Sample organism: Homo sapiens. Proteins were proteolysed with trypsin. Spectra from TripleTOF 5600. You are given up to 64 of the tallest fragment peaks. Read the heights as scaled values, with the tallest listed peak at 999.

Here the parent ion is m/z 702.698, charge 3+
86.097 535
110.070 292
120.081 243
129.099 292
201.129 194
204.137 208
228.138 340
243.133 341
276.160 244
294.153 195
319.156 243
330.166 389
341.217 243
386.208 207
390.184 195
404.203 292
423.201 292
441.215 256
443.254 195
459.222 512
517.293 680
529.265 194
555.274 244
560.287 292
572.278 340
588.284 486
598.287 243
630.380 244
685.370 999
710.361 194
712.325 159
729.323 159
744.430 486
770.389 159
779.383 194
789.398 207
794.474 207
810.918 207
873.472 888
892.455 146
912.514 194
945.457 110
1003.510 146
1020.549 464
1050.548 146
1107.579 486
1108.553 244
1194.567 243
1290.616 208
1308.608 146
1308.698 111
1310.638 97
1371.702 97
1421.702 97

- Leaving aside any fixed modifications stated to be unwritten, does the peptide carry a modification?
  The answer is no.

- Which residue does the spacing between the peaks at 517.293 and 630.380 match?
  The difference is 113.087, which corresponds to leucine or isoleucine (L/I), residue mass 113.084.

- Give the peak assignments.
  * 276.16 = y2+
* 517.29 = y4+
* 630.38 = y5+
* 744.43 = y6+
* 873.47 = y7+
* 1020.55 = y8+
* 1107.58 = y9+
* 1421.70 = y12+
* 330.17 = b3+
* 443.25 = b4+
* 685.37 = b6+
* 912.51 = b8+
* 386.21 = y3-H2O+
* 1003.51 = y8-NH3+
* 1290.62 = y11-H2O+
* 228.14 = internal-IN
* 243.13 = internal-EL
* 341.22 = internal-IIN
* 86.10 = immonium L/I
* 120.08 = immonium F

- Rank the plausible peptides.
  ISELEIINSSFENILQEK, near certain, 99%

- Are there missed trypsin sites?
  No site was missed.

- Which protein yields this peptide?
  Centromere protein F (CENPF, P49454), residues 2408 to 2425.

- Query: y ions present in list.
  y2, y4, y5, y6, y7, y8, y9 and y12.

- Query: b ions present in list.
  b3, b4, b6 and b8.